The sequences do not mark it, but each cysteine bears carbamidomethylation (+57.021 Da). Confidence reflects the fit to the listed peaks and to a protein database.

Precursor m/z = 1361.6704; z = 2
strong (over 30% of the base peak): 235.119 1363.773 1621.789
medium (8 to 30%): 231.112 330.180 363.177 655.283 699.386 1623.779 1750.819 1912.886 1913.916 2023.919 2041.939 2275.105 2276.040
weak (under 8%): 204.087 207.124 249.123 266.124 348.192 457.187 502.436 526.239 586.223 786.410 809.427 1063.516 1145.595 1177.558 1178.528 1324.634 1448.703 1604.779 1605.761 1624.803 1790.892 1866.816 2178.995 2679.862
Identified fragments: y6 699.386; y7 +S 786.410; y9 +YN 1063.516; y10 +N 1177.558; y11 +F 1324.634; y14 +PSL 1621.789; y15 +E 1750.819; y16 +Y 1913.916; y17 +Q 2041.939; y18 +H 2178.995; y19 +P 2276.040; b2 +FT 249.123; b3 +V 348.192; b7 809.427; b17 2023.919; y14-NH3 1604.779; b2-H2O 231.112; b3-H2O 330.180; internal PH-CO 207.124; internal PH 235.119; internal HQ 266.124; internal PHQ 363.177; internal PHQY 526.239; internal PHQYE 655.283
Best match: FTVVPHQYEPSLFNYNSPNVVDR
Certainty: 99%
Next best: none
Modifications: none
Elemental formula: C125H180N32O37
Theoretical neutral mass: 2721.3187 Da
Precursor error: +2.8 ppm
Cleavages seen: 13 of 22
Neutral mass: 2721.326 Da
Order taken from the database: F1-T2, P10-L12, Y15-N16, P18-R23

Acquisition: Taxonomy: Schistosoma mansoni. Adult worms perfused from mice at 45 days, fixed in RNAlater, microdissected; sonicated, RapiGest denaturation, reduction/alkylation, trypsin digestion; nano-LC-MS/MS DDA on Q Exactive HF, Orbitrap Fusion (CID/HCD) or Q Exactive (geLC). Sample details: material: male posterior third (back end); time: adult, 45 days after mouse infection; sex: male. Digestion: trypsin.